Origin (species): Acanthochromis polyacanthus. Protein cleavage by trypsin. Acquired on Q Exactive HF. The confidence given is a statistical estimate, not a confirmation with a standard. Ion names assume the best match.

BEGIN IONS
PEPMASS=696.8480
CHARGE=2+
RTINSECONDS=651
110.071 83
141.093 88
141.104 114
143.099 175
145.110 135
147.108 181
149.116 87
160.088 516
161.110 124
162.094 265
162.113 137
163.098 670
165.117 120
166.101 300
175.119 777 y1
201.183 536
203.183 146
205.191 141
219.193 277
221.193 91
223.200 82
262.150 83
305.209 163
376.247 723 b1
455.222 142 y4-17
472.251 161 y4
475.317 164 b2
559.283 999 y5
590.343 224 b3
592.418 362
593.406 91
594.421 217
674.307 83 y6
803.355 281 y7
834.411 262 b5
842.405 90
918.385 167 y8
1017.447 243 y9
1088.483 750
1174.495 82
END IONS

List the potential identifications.
* [iTRAQ8plex]-AVDEDSPAER - 99%

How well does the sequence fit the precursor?
With a calculated m/z of 696.8490, the error comes to -1.5 ppm.

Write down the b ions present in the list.
b1, b2, b3 and b5.